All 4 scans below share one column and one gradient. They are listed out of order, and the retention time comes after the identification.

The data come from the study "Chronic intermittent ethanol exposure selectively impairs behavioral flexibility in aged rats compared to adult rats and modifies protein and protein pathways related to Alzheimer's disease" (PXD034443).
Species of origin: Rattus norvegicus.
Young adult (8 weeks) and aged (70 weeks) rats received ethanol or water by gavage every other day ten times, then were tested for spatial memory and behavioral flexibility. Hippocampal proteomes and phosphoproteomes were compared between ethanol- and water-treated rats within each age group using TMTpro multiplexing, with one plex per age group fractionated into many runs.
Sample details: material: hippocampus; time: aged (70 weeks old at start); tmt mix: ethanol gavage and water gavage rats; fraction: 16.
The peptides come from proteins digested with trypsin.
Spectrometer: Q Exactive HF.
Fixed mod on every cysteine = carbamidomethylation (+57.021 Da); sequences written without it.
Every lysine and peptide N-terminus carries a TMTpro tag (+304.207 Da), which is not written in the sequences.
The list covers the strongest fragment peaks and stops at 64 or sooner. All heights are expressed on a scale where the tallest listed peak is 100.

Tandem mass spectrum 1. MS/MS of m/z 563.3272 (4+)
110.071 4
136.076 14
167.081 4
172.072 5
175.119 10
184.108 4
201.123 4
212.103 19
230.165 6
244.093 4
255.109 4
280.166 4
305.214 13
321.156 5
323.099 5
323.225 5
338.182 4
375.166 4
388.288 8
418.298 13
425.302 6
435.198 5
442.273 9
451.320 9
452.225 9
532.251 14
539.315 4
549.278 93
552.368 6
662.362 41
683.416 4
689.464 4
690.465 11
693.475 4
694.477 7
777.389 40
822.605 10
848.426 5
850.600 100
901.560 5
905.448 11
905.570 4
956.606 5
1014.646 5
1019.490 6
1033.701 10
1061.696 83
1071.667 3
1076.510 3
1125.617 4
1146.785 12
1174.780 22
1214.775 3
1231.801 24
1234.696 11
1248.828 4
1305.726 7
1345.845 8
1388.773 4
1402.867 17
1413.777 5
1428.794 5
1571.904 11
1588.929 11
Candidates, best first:
  LKPNLGNGADLPNYR (confidence 99%)
Interpreted peaks: Y immonium (136.076), int(GN) (172.072), y1 (175.119), int(PN-CO) (184.108), int(PN) (212.103), int(GAD) (244.093), intact tag (305.214), y2-NH3 (321.156), y2 (338.182), int(PNY) (375.166), b1 (418.298), y3-NH3 (435.198), y3 (452.225), y4-NH3 (532.251), y4 (549.278), y5 (662.362), y6 (777.389), a2 (822.605), y7 (848.426), b2 (850.600), y8 (905.448), y9 (1019.490), a4 (1033.701), b4 (1061.696), y10 (1076.510), a5 (1146.785), b5 (1174.780), b6-NH3 (1214.775), b6 (1231.801), b7 (1345.845), b8 (1402.867), b10-NH3 (1571.904), b10 (1588.929)
RT: 58.7 min

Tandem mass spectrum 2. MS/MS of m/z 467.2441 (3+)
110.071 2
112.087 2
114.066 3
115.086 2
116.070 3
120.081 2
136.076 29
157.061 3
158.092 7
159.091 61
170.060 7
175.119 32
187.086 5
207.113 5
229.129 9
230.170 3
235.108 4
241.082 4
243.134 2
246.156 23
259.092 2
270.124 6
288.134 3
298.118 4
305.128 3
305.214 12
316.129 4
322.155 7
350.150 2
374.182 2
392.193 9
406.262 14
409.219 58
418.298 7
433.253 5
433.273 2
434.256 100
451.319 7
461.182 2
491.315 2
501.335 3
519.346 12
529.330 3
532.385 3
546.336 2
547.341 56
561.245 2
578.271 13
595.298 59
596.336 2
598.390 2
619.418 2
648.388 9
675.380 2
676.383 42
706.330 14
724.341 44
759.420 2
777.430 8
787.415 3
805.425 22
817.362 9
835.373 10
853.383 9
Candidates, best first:
  ELEEWYAR (confidence 99%)
Interpreted peaks: R-NH3 immonium (112.087), Y immonium (136.076), y1-NH3 (158.092), W immonium (159.091), y1 (175.119), int(YA-CO) (207.113), y2-NH3 (229.129), int(YA) (235.108), int(EE-H2O) (241.082), int(LE) (243.134), y2 (246.156), int(EE) (259.092), int(EW-CO) (288.134), int(EW-H2O) (298.118), intact tag (305.214), int(EW) (316.129), int(WY-CO) (322.155), int(WY) (350.150), y3-NH3 (392.193), a1 (406.262), y3 (409.219), b1 (434.256), a2 (519.346), b2-H2O (529.330), b2 (547.341), y4-NH3 (578.271), y4 (595.298), a3 (648.388), b3 (676.383), y5-H2O (706.330), y5 (724.341), a4 (777.430), b4-H2O (787.415), b4 (805.425), y6-H2O (835.373), y6 (853.383)
RT: 60.7 min

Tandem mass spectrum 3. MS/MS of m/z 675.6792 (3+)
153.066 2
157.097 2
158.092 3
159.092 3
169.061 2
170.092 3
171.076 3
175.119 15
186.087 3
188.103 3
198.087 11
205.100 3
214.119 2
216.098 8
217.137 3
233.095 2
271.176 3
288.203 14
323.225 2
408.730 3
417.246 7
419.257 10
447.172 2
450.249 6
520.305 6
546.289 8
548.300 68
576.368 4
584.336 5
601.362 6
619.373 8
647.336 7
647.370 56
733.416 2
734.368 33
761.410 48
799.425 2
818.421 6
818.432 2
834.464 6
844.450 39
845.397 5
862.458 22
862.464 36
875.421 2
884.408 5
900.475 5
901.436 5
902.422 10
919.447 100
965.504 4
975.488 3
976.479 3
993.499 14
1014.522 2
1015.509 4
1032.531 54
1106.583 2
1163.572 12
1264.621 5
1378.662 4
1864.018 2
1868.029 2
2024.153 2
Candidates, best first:
  NEVNTMLGQSTEELR (confidence 99%)
Interpreted peaks: y1-NH3 (158.092), y1 (175.119), int(GQ) (186.087), int(NT-CO) (188.103), int(NT-H2O) (198.087), int(TM-CO) (205.100), int(VN) (214.119), int(NT) (216.098), int(TM) (233.095), y2-NH3 (271.176), y2 (288.203), y3 (417.246), b1 (419.257), int(STEE) (447.172), a2 (520.305), y4 (546.289), b2 (548.300), a3 (619.373), y5 (647.336), b3 (647.370), a4 (733.416), y6 (734.368), b4 (761.410), a5 (834.464), b5-H2O (844.450), y7-NH3 (845.397), b5 (862.458), y8-H2O (901.436), y8-NH3 (902.422), y8 (919.447), a6 (965.504), b6-H2O (975.488), b6-NH3 (976.479), b6 (993.499), y9-H2O (1014.522), y9-NH3 (1015.509), y9 (1032.531), b7 (1106.583), y10 (1163.572), y11 (1264.621), y12 (1378.662)
RT: 63.3 min

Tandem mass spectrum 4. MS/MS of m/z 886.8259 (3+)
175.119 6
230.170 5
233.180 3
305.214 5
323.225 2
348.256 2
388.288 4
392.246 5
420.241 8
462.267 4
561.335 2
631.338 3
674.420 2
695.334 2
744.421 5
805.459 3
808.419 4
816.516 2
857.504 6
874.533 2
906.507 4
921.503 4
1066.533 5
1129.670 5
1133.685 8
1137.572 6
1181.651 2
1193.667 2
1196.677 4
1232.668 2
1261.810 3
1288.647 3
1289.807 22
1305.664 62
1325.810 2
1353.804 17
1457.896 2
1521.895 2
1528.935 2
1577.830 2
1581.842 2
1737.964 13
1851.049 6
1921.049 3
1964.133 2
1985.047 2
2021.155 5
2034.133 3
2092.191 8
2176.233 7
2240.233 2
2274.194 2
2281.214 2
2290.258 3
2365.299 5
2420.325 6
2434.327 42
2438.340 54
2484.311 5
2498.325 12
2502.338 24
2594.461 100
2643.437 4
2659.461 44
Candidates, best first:
  DM[+15.9949]AGLLKPAACTMLVSSLR (confidence 99%)
Interpreted peaks: y1 (175.119), intact tag (305.214), a1 (392.246), b1 (420.241), y4 (462.267), y5 (561.335), b4-CH4SO (631.338), y6 (674.420), b4 (695.334), b5-CH4SO (744.421), y7 (805.459), b5 (808.419), b6-CH4SO (857.504), y8 (906.507), b6 (921.503), y9 (1066.533), y10 (1137.572), y12-NH3 (1288.647), b7-CH4SO (1289.807), y12 (1305.664), a7 (1325.810), b7 (1353.804), b9-CH4SO (1457.896), b9 (1521.895), b10-CH4SO (1528.935), y13 (1737.964), y14 (1851.049), b13-CH4SO (1921.049), y15 (1964.133), b13 (1985.047), y16 (2021.155), b14-CH4SO (2034.133), y17 (2092.191)
RT: 78.7 min